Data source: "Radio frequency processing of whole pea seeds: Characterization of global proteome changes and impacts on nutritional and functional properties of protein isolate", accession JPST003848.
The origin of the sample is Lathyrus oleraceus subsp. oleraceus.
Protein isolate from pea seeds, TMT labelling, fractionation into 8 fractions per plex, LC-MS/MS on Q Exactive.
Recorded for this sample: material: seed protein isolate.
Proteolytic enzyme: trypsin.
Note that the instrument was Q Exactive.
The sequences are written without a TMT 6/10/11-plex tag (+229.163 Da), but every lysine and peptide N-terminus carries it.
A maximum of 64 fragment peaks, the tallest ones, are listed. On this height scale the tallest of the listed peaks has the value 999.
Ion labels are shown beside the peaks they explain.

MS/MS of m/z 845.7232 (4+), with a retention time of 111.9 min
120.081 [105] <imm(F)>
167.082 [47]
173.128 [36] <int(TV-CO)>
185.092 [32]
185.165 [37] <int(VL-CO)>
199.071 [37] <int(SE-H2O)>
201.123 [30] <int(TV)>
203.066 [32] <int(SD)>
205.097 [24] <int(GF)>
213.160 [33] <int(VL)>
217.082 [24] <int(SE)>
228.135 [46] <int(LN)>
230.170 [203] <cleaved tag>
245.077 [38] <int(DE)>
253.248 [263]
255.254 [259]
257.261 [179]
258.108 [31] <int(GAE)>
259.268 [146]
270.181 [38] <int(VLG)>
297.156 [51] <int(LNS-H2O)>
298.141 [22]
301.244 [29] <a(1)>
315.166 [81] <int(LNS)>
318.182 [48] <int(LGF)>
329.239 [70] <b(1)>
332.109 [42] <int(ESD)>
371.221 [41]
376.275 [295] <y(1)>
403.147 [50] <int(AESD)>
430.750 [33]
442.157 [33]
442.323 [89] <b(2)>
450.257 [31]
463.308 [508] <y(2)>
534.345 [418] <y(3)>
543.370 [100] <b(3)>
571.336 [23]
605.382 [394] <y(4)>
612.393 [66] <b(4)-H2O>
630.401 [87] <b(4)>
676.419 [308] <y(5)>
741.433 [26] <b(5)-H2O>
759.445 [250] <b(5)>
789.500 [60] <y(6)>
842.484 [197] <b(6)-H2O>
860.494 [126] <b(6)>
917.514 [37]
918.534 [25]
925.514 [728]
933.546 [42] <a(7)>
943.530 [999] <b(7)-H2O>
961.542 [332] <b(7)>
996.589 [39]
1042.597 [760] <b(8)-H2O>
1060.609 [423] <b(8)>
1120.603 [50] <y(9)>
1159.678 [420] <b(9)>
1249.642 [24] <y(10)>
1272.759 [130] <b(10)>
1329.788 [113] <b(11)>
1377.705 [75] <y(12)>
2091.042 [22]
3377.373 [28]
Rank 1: VLTSETTVVLGFLNSLVGAESDELAAASK (0.99)
Precursor error: +2.9 ppm; Share of listed intensity explained: 79%; Bond coverage: 20 of 28; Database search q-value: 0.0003; From protein: Protein disulfide-isomerase (KIW84_076133, A0A9D4VVN5); Location: 220-248; Protein's organism: Pisum sativum; Observed mass: 3378.864 Da; Order taken from the database: F12-V17, G18-A19, S21-E23